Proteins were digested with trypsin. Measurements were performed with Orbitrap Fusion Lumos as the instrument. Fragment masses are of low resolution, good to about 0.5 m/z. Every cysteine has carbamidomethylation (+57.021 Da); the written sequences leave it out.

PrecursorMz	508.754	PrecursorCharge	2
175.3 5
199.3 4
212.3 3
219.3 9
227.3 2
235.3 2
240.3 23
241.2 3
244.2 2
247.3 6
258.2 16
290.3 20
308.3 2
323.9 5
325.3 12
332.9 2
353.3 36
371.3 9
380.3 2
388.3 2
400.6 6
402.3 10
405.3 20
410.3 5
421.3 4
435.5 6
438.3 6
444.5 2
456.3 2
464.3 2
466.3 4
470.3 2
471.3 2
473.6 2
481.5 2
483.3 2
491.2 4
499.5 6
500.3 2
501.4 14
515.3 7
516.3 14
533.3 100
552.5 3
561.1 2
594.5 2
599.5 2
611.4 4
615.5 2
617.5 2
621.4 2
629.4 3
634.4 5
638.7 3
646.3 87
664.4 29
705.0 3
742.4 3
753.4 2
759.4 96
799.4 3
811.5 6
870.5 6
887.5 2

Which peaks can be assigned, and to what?
533.3 y4+ | 759.4 y6+ | 646.3 y5+ | 353.3 b3-H2O+ | 240.3 b2-H2O+ | 405.3 y3+ | 290.3 y2+ | 258.2 b2+ | 516.3 y4-NH3+ | 371.3 b3+ | 515.3 y4-H2O+ | 870.5 y7-NH3+ | 175.3 y1+ | 466.3 b4-H2O+ | 742.4 y6-NH3+ | 629.4 y5-NH3+ | 380.3 y6++

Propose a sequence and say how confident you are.
EQLIQDDR (confident)

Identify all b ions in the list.
b2 and b3.

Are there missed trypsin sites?
Zero missed sites.